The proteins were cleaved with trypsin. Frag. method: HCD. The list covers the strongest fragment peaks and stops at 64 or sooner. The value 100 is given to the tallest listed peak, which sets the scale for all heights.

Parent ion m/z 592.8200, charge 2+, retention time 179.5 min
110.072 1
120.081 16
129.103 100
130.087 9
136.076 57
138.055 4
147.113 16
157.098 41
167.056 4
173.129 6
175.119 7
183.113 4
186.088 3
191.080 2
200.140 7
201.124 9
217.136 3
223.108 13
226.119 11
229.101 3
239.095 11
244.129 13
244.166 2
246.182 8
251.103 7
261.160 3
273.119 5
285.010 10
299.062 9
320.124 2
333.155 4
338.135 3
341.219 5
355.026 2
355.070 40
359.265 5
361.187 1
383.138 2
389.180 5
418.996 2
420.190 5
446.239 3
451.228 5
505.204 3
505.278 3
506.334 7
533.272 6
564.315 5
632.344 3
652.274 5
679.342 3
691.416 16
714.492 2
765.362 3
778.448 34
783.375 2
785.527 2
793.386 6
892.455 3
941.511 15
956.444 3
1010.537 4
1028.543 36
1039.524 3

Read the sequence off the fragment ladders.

Precursor neutral mass is 1183.625 Da (m/z 592.8200, charge state 2+).

The y-ion series, read from the C-terminus, with a start of 19.018 (water plus a proton):
y1 147.113: +128.095 = K
y2 246.182: +99.069 = V
y3 359.265: +113.083 = L/I
y4 506.334: +147.069 = F
y6 691.416: +185.082 = a gap that fits A + N, or G + Q (order open)
y7 778.448: +87.032 = S
y8 941.511: +163.063 = Y
y9 1028.543: +87.032 = S
From the last y ion up to MH+: 156.09 = a gap that fits R, or G + V (order open)

With a proton (1.007) as the starting point, the b ladder from the N-terminus reads:
b 157.098: +156.091 = a gap that fits R, or G + V (order open)
b 244.129: +87.031 = S

The steps fix {156.091}SYS{185.082}FLVK, where a mass stands for residues that they leave open. L = Leu or Ile.

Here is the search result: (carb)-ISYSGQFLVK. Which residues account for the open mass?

156.091: (carb)-I, 156.090 by calculation
185.082: GQ, 185.080 by calculation
The peptide's calculated mass is 1183.624 Da.

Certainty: firm, 99%
Peaks accounted for: imm(F) at 120.081 | a1 at 129.103 | y1-NH3 at 130.087 | imm(Y) at 136.076 | y1 at 147.113 | b1 at 157.098 | int(GQ) at 186.088 | int(SY-CO) at 223.108 | b2-H2O at 226.119 | b2 at 244.129 | y2 at 246.182 | int(SY) at 251.103 | int(FL) at 261.160 | int(SGQ) at 273.119 | int(SYS-H2O) at 320.124 | int(GQF) at 333.155 | int(SYS) at 338.135 | y3 at 359.265 | b3-H2O at 389.180 | int(SGQF) at 420.190 | int(GQFL) at 446.239 | y4 at 506.334 | y6 at 691.416 | y7 at 778.448 | y8 at 941.511 | y9-H2O at 1010.537 | y9 at 1028.543